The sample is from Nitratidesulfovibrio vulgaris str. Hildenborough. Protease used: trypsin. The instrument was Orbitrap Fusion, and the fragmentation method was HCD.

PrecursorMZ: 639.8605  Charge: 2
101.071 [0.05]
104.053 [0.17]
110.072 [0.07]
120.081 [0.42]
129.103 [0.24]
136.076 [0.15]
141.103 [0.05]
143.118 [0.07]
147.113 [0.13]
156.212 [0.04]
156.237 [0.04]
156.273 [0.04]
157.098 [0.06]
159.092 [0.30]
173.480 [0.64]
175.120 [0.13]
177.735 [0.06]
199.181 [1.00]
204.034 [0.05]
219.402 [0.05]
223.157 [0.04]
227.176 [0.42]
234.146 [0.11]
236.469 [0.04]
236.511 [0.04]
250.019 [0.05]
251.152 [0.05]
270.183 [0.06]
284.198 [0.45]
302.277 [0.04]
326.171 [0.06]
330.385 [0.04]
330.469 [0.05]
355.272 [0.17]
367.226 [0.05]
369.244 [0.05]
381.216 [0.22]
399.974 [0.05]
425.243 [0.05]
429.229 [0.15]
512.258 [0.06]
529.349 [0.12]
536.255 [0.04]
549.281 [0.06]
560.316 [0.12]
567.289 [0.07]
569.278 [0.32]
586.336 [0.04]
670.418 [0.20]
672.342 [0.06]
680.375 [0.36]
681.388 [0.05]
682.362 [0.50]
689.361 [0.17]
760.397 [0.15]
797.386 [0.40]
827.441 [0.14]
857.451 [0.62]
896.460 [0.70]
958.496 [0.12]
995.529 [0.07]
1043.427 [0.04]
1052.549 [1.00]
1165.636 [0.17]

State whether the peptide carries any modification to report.
No reportable modification.

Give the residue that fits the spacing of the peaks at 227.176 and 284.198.
Gap of 57.022 observed, consistent with residue mass 57.021 for glycine (G).

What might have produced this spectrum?
ILGVVDIGMFSK
Confidence: 0.99
Next best: none found

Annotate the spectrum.
immonium M = 104.053, immonium F = 120.081, y1-H2O = 129.103, y1 = 147.113, GV internal = 157.098, a2 = 199.181, b2 = 227.176, y2 = 234.146, LGV internal = 270.183, b3 = 284.198, y3 = 381.216, y4 = 512.258, y5 = 569.278, y6 = 682.362, y7 = 797.386, y8 = 896.460, y9 = 995.529, y10 = 1052.549, y11 = 1165.636

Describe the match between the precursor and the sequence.
Error in ppm: +0.9 (calculated m/z 639.8599).

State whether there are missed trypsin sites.
No missed sites.

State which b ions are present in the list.
b2 and b3.

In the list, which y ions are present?
y1, y2, y3, y4, y5, y6, y7, y8, y9, y10 and y11.